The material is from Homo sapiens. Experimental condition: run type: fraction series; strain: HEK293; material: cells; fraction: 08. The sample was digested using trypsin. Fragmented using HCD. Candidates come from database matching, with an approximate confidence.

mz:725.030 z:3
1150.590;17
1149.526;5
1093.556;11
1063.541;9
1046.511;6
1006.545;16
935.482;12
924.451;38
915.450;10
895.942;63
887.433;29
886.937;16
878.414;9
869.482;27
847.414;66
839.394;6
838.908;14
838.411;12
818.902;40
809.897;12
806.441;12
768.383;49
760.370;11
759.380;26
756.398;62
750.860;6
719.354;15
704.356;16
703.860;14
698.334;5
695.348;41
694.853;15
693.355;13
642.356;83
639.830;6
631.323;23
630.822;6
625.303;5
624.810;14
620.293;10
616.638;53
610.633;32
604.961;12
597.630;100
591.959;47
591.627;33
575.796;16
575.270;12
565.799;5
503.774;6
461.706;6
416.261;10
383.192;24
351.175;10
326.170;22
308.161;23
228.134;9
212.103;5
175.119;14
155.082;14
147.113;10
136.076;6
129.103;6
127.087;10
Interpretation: (pyro)-QTLGPGTEQQGSHLNPEQLR
Estimated confidence: very strong
Other candidates: none
Modifications: cyclisation to pyroglutamate on the N-terminus; Monoisotopic mass: 2172.0560 Da; Matched intensity: 67%; Bonds covered: 14 of 19; Measured neutral mass: 2172.068 Da
Labelled peaks:
1150.590;17 [y_10]
1149.526;5 [n/a]
1093.556;11 [n/a]
1063.541;9 [n/a]
1046.511;6 [n/a]
1006.545;16 [y_8]
935.482;12 [n/a]
924.451;38 [y_17^2+]
915.450;10 [y_17-18^2+]
895.942;63 [y_16^2+]
887.433;29 [y_16-17^2+]
886.937;16 [y_16-18^2+]
878.414;9 [n/a]
869.482;27 [y_7]
847.414;66 [y_15^2+]
839.394;6 [n/a]
838.908;14 [y_15-17^2+]
838.411;12 [y_15-18^2+]
818.902;40 [y_14^2+]
809.897;12 [y_14-18^2+]
806.441;12 [n/a]
768.383;49 [y_13^2+]
760.370;11 [n/a]
759.380;26 [y_13-18^2+]
756.398;62 [y_6]
750.860;6 [n/a]
719.354;15 [prec-17^3+]
704.356;16 [y_12^2+ 13C]
703.860;14 [y_12^2+]
698.334;5 [n/a]
695.348;41 [y_12-17^2+]
694.853;15 [y_12-18^2+]
693.355;13 [n/a]
642.356;83 [y_5]
639.830;6 [y_11^2+]
631.323;23 [n/a]
630.822;6 [y_11-18^2+]
625.303;5 [n/a]
624.810;14 [n/a]
620.293;10 [n/a]
616.638;53 [y_17^3+]
610.633;32 [n/a]
604.961;12 [n/a]
597.630;100 [n/a]
591.959;47 [n/a]
591.627;33 [n/a]
575.796;16 [y_10^2+]
575.270;12 [n/a]
565.799;5 [n/a]
503.774;6 [y_8^2+]
461.706;6 [n/a]
416.261;10 [y_3]
383.192;24 [b_4]
351.175;10 [n/a]
326.170;22 [b_3]
308.161;23 [b_3-18]
228.134;9 [int LN]
212.103;5 [int NP]
175.119;14 [y_1]
155.082;14 [int GP]
147.113;10 [n/a]
136.076;6 [n/a]
129.103;6 [n/a]
127.087;10 [int GP-28]